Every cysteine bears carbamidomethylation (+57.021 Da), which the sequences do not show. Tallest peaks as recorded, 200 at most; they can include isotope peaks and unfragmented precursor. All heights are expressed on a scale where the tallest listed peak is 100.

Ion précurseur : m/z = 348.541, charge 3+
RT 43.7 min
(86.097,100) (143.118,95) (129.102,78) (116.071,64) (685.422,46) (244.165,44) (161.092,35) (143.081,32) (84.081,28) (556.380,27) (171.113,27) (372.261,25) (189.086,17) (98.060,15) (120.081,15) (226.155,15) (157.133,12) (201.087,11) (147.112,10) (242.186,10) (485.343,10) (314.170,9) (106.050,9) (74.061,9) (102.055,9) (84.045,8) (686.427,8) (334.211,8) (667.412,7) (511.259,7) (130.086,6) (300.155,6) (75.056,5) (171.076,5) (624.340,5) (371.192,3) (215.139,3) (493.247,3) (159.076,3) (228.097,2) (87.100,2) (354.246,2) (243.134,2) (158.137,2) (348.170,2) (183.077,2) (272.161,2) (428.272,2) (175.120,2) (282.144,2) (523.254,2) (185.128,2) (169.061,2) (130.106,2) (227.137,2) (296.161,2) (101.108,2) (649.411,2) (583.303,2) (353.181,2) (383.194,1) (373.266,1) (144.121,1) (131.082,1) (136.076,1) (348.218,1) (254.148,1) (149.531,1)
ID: STGIEAIKPK
Confidence: 99%
PTMs: none
Formula: C46H82N12O15
Explained intensity: 80%
Measured neutral mass: 1042.601 Da
Residues the ladder does not order: S1-T2, G3-I4
Explained peaks: 74.061 [y_1++], 84.045 [immonium E-H2O], 84.081 [immonium K-NH3], 86.097 [immonium L/I], 87.100 [immonium L/I isotope], 101.108 [immonium K], 102.055 [immonium E], 129.102 [y_1-H2O+], 130.086 [y_1-NH3+], 130.106 [y_1-H2O+ isotope], 131.082 [int TG-CO], 143.118 [int GI-CO], 144.121 [int GI-CO isotope], 147.112 [y_1+], 157.133 [int AI-CO], 158.137 [int AI-CO isotope], 159.076 [int TG], 161.092 [a_2+], 171.076 [b_2-H2O+], 171.113 [int GI], 183.077 [int EA-H2O], 185.128 [int AI], 189.086 [b_2+], 201.087 [int EA], 215.139 [int IE-CO], 226.155 [y_2-H2O+], 227.137 [y_2-NH3+], 228.097 [b_3-H2O+], 242.186 [int IK], 243.134 [int IE], 244.165 [y_2+], 254.148 [int TGI-H2O], 272.161 [int TGI], 282.144 [int GIE-H2O], 296.161 [int IEA-H2O], 300.155 [int GIE], 314.170 [int IEA], 334.211 [y_6-H2O++], 354.246 [y_3-H2O+], 371.192 [int GIEA], 372.261 [y_3+], 373.266 [y_3+ isotope], 428.272 [y_8++], 485.343 [y_4+], 556.380 [y_5+], 667.412 [y_6-H2O+], 685.422 [y_6+], 686.427 [y_6+ isotope]

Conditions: Proteolytic enzyme: trypsin. Data acquired on Q Exactive Plus.